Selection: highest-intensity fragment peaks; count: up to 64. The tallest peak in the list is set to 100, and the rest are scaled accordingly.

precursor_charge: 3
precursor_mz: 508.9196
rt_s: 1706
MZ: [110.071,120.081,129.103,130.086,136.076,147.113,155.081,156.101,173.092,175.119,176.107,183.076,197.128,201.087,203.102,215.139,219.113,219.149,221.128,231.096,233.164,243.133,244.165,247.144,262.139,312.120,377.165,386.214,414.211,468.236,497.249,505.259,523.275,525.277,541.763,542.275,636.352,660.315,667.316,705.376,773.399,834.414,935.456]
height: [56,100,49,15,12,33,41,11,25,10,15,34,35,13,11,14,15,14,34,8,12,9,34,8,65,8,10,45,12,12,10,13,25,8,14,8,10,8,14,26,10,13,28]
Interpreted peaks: 120.081: immonium F; 129.103: y1-18; 130.086: y1-17; 147.113: y1; 173.092: a2; 183.076: b2-18; 201.087: b2; 203.102: int(TE-28); 215.139: int(EI-28); 231.096: int(TE); 243.133: int(EI); 262.139: y2; 312.120: b3-18; 377.165: y3; 468.236: y8^2+; 505.259: y4; 541.763: y9^2+; 705.376: y6; 834.414: y7; 935.456: y8
Leading candidate: EAEIFTETVKDDK (0.99)
Mods: none
Formula: C66H105N15O26
Theoretical neutral mass: 1523.7355 Da
Intensity explained: 52%
Bond coverage: 9 of 12
Organism: Saccharomyces cerevisiae
Measured neutral mass: 1523.737 Da

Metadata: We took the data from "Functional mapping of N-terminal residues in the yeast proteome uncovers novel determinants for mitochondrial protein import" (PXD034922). Sample: Saccharomyces cerevisiae. Recorded for this sample: strain: BY4741; material: cells; genotype: ARD1-protein A tagged; treatment: bait Ard1p (NatA); extract: IgG affinity purification of translating ribosomes (sel-TRAP). The sample was digested using trypsin. Acquisition details: instrument Q Exactive, fragmentation HCD.